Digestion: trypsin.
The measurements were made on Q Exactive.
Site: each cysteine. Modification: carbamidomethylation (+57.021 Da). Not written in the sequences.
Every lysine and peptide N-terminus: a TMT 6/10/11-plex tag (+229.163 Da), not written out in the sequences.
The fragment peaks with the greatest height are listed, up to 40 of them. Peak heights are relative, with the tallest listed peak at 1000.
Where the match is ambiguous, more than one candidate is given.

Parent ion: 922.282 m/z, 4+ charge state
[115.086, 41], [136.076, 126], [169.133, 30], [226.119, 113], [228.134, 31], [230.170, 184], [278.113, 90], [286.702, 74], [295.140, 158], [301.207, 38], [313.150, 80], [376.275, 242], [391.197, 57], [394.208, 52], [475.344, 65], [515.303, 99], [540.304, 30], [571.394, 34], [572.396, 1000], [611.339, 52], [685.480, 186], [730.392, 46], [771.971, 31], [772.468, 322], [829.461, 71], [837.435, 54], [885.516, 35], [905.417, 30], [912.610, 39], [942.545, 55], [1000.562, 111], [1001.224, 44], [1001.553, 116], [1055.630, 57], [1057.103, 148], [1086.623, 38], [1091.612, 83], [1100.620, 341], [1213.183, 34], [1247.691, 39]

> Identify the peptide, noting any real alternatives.
  AVDQSVLLMKPETELSPQSVYNLLPVK, probability 99%

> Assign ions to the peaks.
y1 = 376.275, y2 = 475.344, y3 = 572.396, y3++ = 286.702, y4 = 685.480, y6 = 912.610, b1 = 301.207, b3 = 515.303, b5 = 730.392, b6 = 829.461, b7 = 942.545, b8 = 1055.630, b10++ = 772.468, b12++ = 885.516, b14++ = 1000.562, b15++ = 1057.103, b16++ = 1100.620, b18++ = 1213.183, b16-H2O++ = 1091.612, b19-H2O++ = 1247.691, PQ internal = 226.119, NL internal = 228.134, YN internal = 278.113, SPQ-H2O internal = 295.140, SPQ internal = 313.150, YNL internal = 391.197, imm. Y = 136.076, whole tag = 230.170

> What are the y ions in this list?
y1, y2, y3, y4 and y6.

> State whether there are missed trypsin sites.
The peptide contains none.

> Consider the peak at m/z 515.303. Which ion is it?
The peak at m/z 515.303 is b3: the first 3 residues (AVD), charge 1+.

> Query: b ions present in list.
b1, b3, b5, b6, b7, b8, b10, b12, b14, b15, b16 and b18.